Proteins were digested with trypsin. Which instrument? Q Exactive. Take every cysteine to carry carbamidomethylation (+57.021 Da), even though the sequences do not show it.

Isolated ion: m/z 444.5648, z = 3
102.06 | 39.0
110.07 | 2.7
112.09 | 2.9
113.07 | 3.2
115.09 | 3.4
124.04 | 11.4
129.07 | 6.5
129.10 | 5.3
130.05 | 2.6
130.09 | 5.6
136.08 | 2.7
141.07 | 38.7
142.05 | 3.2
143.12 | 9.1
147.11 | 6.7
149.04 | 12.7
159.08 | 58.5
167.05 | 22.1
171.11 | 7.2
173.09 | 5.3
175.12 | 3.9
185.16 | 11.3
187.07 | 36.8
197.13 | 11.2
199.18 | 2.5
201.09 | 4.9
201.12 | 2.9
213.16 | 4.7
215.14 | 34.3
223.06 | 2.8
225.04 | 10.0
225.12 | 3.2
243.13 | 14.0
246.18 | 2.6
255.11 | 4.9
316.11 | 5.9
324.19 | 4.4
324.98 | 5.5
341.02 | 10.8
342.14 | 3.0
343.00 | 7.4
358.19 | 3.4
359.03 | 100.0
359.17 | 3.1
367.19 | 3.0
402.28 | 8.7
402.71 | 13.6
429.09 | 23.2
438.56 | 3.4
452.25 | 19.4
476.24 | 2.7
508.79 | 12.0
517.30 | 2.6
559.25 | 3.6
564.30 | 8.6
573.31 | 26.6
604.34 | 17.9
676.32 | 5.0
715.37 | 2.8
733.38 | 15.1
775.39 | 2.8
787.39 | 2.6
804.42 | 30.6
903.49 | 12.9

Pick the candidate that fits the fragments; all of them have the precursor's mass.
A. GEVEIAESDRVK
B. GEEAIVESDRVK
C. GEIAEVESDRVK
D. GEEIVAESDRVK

Option D.

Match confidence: 99%
Peaks accounted for: 147.11 = y(1) | 246.18 = y(2) | 402.28 = y(3) | 517.30 = y(4) | 604.34 = y(5) | 733.38 = y(6) | 367.19 = y(6)(2+) | 804.42 = y(7) | 402.71 = y(7)(2+) | 903.49 = y(8) | 452.25 = y(8)(2+) | 508.79 = y(9)(2+) | 573.31 = y(10)(2+) | 187.07 = b(2) | 316.11 = b(3) | 129.10 = y(1)-18 | 130.09 = y(1)-17 | 715.37 = y(6)-18 | 358.19 = y(6)-18(2+) | 787.39 = y(7)-17 | 564.30 = y(10)-18(2+) | 159.08 = a(2) | 438.56 = parent-18(3+) | 359.17 = internal-SDR | 102.06 = Imm-E | 112.09 = Imm-R-17